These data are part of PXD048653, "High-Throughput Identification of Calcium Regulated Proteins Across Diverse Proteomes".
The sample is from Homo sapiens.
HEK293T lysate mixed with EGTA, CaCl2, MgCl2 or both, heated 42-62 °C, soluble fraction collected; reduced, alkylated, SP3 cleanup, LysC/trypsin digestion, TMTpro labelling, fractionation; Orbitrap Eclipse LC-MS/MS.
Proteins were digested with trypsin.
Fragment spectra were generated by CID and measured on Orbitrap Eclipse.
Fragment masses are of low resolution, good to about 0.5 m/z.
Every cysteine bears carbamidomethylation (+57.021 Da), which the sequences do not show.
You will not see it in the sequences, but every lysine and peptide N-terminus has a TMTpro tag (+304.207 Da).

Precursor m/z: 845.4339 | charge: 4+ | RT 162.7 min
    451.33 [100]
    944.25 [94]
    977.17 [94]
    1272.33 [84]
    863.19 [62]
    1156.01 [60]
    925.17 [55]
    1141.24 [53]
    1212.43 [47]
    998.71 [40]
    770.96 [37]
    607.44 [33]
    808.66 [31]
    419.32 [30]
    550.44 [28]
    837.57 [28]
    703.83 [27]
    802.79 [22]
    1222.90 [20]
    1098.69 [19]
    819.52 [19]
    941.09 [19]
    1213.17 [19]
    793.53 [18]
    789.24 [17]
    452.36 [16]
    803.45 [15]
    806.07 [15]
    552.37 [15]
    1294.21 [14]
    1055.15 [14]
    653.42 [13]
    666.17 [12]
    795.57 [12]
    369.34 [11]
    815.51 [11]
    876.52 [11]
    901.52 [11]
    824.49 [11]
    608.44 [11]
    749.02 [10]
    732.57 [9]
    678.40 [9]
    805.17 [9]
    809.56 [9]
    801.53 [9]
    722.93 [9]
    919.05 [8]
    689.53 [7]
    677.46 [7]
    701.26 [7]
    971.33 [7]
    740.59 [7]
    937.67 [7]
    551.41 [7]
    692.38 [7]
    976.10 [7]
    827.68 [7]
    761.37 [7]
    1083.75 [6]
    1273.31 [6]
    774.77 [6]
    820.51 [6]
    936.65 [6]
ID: AEDGSVIDYELIDQDARDLYDAGVK
ID confidence: 99%
PTMs: only the fixed ones
Chemical formula: C135[13C]14H234N32[15N]4O52
Calculated monoisotopic mass: 3377.7124 Da
Error: -1.7 ppm
Share of listed intensity explained: 35%
Cleavages seen: 11 of 24
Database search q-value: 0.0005
Precursor neutral mass: 3377.706 Da
Order not fixed by the main ion series: A1-G4, S5-E10, I12-D13, Q14-D18
Explained peaks:
| m/z | ion |
|---|---|
| 451.33 | y1 |
| 550.44 | y2 |
| 607.44 | y3 |
| 678.40 | y4 |
| 793.53 | y5 |
| 552.37 | y12 3+ |
| 998.71 | y15 2+ |
| 666.17 | y15 3+ |
| 901.52 | y21 3+ |
| 677.46 | b4 |
| 692.38 | b10 2+ |
| 749.02 | b11 2+ |
| 863.19 | b13 2+ |
| 1156.01 | b18 2+ |
| 1212.43 | b19 2+ |
| 876.52 | y13-H2O 2+ |
| 452.36 | y1 13C |
| 551.41 | y2 13C |
| 608.44 | y3 13C |